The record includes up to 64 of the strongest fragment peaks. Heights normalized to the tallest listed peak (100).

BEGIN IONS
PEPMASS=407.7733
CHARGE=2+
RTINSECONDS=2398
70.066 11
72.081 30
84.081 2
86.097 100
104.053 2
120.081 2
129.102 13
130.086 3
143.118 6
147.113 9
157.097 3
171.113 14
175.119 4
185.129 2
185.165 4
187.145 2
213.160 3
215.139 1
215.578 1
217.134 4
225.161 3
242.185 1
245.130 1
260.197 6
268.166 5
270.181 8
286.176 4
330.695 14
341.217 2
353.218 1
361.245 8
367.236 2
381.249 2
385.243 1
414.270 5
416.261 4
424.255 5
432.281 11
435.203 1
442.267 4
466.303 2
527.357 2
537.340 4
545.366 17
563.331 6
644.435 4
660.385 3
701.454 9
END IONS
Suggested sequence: LGVLATIK (high)
PTMs: none | Share of listed intensity explained: 79% | Bond coverage: 7 of 7 | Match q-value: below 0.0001 | Species: Frankia alni | Neutral mass: 813.532 Da | Order not fixed by the main ion series: none
Interpreted peaks:
  72.081 immonium V
  84.081 immonium K-NH3
  86.097 immonium L/I
  129.102 y1-H2O
  130.086 y1-NH3
  143.118 a2
  147.113 y1
  157.097 internal GV
  171.113 b2
  185.129 internal LA
  185.165 internal VL-CO
  187.145 internal TI-CO
  213.160 internal VL
  215.139 internal TI
  242.185 a3
  260.197 y2
  268.166 internal LAT-H2O
  270.181 b3
  286.176 internal LAT
  341.217 internal GVLA
  361.245 y3
  385.243 internal VLAT
  414.270 y4-H2O
  432.281 y4
  527.357 y5-H2O
  537.340 b6-H2O
  545.366 y5
  644.435 y6
  701.454 y7

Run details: Sample from Frankia alni ACN14a. Sample details: strain: ACN14a. Proteolysis was carried out with trypsin. Spectra from Q Exactive.